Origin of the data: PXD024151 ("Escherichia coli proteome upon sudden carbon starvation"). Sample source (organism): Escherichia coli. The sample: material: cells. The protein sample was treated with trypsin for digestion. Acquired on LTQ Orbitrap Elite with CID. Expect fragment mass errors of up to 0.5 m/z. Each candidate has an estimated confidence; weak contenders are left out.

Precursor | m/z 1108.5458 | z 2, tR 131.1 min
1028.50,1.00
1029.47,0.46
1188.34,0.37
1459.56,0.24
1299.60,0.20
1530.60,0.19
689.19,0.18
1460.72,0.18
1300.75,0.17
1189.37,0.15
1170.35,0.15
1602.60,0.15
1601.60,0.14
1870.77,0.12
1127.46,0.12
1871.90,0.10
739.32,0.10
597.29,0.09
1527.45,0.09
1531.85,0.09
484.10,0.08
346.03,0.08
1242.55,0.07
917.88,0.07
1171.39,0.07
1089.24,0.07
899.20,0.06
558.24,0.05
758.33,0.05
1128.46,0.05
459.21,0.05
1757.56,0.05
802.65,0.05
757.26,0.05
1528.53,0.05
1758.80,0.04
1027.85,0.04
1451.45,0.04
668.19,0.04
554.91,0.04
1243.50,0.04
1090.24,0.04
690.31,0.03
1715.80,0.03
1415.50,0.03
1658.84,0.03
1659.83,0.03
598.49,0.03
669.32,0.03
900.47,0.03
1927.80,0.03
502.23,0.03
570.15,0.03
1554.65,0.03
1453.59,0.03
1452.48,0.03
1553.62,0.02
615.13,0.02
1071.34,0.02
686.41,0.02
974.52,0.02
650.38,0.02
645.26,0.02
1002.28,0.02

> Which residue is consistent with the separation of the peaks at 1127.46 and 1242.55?
The observed gap, 115.09, agrees with the residue mass of aspartate (D), 115.03.

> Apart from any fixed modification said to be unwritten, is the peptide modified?
Yes, it is modified: carbamidomethylation on C9.

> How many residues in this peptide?
The peptide is 22 residues long.

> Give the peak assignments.
y10: 1028.50
y10 iso1: 1029.47
b12: 1188.34
y14: 1459.56
y13: 1299.60
y15: 1530.60
y7: 689.19
y14 iso1: 1460.72
y13 iso1: 1300.75
b12 iso1: 1189.37
b12-H2O: 1170.35
y16 iso1: 1602.60
y16: 1601.60
b18: 1870.77
y11: 1127.46
b18 iso1: 1871.90
b8-H2O: 739.32
b6-H2O: 597.29
b15: 1527.45
b5-H2O: 484.10
y4: 346.03
y12: 1242.55
b11: 1089.24
b9-H2O: 899.20
y6: 558.24
y11 iso1: 1128.46
y5: 459.21
b17: 1757.56
b8: 757.26
b15 iso1: 1528.53
b7-H2O: 668.19
y12 iso1: 1243.50
b11 iso1: 1090.24
y7 iso1: 690.31
b6-H2O iso1: 598.49
b19: 1927.80
b5: 502.23
b6: 615.13
b11-H2O: 1071.34
y13 2+: 650.38

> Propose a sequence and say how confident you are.
SVDEAIAAC(cam)GDVPEIMVIGGGR
How sure: very strong
Runners-up: none

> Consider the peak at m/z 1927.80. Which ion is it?
The annotation at m/z 1927.80 is b19, which stands for the first 19 residues (SVDEAIAACGDVPEIMVIG), charge 1+.

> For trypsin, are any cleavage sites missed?
Missed cleavages: none.

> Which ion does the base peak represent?
m/z 1028.50 is y10: the last 10 residues (PEIMVIGGGR), charge 1+.

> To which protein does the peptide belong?
Dihydrofolate reductase (folA, P0ABQ4), residues 77 to 98.